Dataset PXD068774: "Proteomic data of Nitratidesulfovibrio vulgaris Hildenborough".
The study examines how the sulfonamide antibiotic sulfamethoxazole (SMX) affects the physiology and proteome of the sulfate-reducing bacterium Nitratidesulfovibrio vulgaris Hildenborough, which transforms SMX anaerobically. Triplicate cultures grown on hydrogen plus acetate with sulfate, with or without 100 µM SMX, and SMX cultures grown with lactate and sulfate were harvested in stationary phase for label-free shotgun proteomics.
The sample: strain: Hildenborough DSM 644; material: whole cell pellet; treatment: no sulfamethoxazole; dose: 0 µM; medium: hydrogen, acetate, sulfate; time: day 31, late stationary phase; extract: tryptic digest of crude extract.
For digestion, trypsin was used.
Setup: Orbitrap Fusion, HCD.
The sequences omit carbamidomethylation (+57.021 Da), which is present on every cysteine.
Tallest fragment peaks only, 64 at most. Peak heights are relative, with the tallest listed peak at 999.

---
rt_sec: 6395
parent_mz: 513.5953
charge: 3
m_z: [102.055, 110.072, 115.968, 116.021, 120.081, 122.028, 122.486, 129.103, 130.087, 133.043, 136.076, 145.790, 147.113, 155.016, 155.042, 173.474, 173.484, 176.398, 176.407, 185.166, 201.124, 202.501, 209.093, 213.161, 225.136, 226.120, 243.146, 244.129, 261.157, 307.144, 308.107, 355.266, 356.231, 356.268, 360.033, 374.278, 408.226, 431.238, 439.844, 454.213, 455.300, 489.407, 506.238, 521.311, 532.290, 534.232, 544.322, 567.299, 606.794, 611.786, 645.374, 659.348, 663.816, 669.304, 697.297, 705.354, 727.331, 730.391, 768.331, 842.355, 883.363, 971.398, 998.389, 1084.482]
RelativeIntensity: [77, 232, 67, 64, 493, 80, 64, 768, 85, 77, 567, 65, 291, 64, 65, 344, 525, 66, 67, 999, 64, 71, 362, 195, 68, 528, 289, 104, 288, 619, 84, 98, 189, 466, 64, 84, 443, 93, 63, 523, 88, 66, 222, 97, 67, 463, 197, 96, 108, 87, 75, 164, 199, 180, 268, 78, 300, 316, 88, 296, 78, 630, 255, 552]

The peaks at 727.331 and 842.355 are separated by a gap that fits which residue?
Taking the difference yields 115.024, in agreement with aspartate (D), residue mass 115.027.

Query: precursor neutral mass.
It is 1537.764 Da, since (m/z − 1.00728) × 3 gives that value.

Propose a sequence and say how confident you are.
LVNKIEDCIFCK (prob. 99%)

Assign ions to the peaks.
immonium E = 102.06, immonium F = 120.08, y1-H2O+ = 129.10, y1-NH3+ = 130.09, immonium C(cam) = 133.04, y1+ = 147.11, a2+ = 185.17, b2+ = 213.16, int(NK) = 243.15, y2+ = 307.14, int(FC) = 308.11, int(NKI) = 356.23, y3+ = 454.21, b4+ = 455.30, y8-NH3++ = 534.23, y4+ = 567.30, y9++ = 606.79, y10++ = 663.82, y5+ = 727.33, y6+ = 842.36, y7+ = 971.40, y8+ = 1084.48

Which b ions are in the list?
b2 and b4.

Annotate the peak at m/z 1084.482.
Peak at m/z 1084.482, assigned y8+: the last 8 residues (IEDCIFCK), charge 1+.

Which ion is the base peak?
That peak, m/z 185.166, is a2+: the first 2 residues (LV), charge 1+, minus CO.